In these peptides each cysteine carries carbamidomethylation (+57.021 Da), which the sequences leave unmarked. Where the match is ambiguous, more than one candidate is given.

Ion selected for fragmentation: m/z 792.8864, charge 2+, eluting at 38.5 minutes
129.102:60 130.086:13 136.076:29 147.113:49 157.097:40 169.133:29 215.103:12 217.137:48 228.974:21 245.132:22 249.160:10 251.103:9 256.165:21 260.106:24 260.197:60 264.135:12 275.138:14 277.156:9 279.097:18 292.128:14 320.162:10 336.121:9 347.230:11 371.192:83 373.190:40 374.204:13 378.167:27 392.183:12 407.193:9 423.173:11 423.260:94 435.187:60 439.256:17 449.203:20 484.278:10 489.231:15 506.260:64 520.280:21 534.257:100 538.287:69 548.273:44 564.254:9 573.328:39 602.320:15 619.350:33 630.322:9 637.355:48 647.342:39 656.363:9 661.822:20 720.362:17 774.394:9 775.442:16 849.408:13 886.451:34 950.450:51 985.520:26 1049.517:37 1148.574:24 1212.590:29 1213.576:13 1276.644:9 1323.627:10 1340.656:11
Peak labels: 129.102 y1-H2O, 130.086 y1-NH3, 136.076 Y immonium, 147.113 y1, 217.137 a2, 245.132 b2, 347.230 y3, 373.190 b3, 423.173 MQY internal, 573.328 y5, 656.363 y6-CH4SO, 661.822 y11-H2O^2, 720.362 y6, 849.408 y7, 886.451 y8-CH4SO, 950.450 y8, 985.520 y9-CH4SO, 1049.517 y9, 1212.590 y10, 1276.644 y11-CH4SO, 1323.627 y11-NH3, 1340.656 y11
Peptide: IMQYVTEM[Oxidation]PETVK - 99%
Mods: oxidation on M8 | Theoretical neutral mass: 1583.7575 Da | Intensity explained: 33% | Bonds covered: 9 of 12 | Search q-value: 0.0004 | Neutral mass: 1583.758 Da

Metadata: Experimental condition: organism: Metallosphaera javensis and Candidatus Micrarchaeota ARM-1; material: whole cells; treatment: co-culture with symbiont ARM-1. Peptides were generated by digestion with trypsin. Instrument: Orbitrap Exploris 480, HCD.